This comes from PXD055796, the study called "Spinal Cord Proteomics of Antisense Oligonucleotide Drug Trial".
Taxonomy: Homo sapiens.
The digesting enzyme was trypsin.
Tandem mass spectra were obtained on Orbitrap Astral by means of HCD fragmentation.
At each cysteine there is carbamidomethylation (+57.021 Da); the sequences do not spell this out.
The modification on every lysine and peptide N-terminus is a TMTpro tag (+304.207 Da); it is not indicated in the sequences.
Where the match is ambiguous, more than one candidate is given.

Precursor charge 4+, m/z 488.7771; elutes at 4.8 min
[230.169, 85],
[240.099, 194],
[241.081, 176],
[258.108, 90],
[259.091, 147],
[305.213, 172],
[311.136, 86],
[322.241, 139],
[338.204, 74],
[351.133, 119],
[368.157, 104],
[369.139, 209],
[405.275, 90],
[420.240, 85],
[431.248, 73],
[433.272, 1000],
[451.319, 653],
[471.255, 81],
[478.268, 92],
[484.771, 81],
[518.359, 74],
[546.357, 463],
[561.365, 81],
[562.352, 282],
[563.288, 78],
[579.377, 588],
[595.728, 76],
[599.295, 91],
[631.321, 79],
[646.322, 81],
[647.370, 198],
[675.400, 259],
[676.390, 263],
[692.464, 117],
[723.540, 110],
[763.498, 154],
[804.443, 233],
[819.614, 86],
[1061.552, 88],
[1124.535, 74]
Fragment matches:
int EQ-H2O: 240.099
int EE-H2O: 241.081
int EQ: 258.108
int EE: 259.091
cleaved tag: 305.213
a1+: 405.275
b1+: 433.272
y1+: 451.319
a2+: 518.359
b2+: 546.357
y2-H2O+: 561.365
y2-NH3+: 562.352
y2+: 579.377
b3+: 675.400
y3+: 692.464
y4+: 763.498
b4+: 804.443
b6+: 1061.552
Peptide: QLEEEQQALQK
Est. probability: 99%
Next best: -
Chemical formula: C72[13C]14H144N18[15N]4O28
Calculated mass: 1951.0872 Da
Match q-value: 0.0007
Protein match: Tropomyosin beta chain (TPM2, P07951)
Protein positions: 38-48
Taxon: Homo sapiens
Precursor neutral mass: 1951.079 Da
Order not shown by the fragments: E5-Q6